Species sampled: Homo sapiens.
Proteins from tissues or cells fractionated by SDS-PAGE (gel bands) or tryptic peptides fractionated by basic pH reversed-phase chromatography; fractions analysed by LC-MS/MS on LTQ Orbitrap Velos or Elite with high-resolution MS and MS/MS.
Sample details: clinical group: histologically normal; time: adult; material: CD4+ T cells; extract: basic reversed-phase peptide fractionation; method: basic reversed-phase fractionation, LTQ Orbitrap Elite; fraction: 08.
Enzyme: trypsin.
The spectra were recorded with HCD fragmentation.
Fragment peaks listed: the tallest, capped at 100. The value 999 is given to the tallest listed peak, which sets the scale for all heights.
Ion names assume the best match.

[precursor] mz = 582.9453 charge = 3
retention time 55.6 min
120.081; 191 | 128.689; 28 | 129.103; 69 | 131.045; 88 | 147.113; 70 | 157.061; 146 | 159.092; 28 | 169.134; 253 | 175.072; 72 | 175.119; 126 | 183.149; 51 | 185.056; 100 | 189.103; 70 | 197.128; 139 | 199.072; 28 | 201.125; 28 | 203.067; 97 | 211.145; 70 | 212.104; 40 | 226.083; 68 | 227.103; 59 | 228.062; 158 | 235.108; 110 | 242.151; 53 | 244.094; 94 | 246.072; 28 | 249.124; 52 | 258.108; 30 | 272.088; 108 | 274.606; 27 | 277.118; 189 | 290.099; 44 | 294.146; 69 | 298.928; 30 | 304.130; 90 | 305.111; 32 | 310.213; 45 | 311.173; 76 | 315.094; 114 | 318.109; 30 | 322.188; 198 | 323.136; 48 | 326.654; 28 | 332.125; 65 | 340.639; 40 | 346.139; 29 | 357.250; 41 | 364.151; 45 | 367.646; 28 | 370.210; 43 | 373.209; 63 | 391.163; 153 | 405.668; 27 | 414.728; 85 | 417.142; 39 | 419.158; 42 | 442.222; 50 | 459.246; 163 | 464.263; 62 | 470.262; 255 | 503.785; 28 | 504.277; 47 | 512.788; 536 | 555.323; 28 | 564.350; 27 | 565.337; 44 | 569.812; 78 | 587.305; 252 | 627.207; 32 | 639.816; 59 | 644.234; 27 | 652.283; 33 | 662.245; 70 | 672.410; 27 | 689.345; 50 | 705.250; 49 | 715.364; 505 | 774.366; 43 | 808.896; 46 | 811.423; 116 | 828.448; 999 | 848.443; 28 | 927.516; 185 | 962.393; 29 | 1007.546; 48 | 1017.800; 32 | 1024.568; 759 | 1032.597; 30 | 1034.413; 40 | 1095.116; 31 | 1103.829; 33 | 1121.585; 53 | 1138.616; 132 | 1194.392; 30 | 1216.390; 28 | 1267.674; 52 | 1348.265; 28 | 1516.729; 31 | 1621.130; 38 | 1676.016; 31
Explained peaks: Imm-F (120.081) | b1 (131.045) | int PV-CO (169.134) | int DS-CO (175.072) | y1 (175.119) | int DS-H2O (185.056) | int PV (197.128) | int DS (203.067) | int NP (212.104) | int EN-H2O (226.083) | b2-H2O (228.062) | int SF (235.108) | int LQ (242.151) | int EN (244.094) | b2 (246.072) | int FE-CO (249.124) | int FE (277.118) | a3 (305.111) | int PVL (310.213) | int NPV (311.173) | b3-H2O (315.094) | y2 (322.188) | int SFE-H2O (346.139) | int SFE (364.151) | int LQQ (370.210) | int FEN (391.163) | y6^2 (414.728) | y3-NH3 (442.222) | y3 (459.246) | y7^2 (464.263) | y8-NH3^2 (504.277) | y8^2 (512.788) | y9^2 (569.812) | y4 (587.305) | b6-H2O (705.250) | y5 (715.364) | y13^2 (808.896) | y6-NH3 (811.423) | y6 (828.448) | y7 (927.516) | y8-NH3 (1007.546) | y8 (1024.568) | y9-NH3 (1121.585) | y9 (1138.616)
Peptide candidates:
1. (carb)-SDSFENPVLQQHFR (confident)
Calculated mass: 1745.8121 Da | Explained intensity: 72% | Bonds covered: 11 of 13 | Protein match: X-ray repair cross-complementing protein 6 (XRCC6, P12956) | Protein positions: 475-488 | Taxon: Homo sapiens | Precursor neutral mass: 1745.814 Da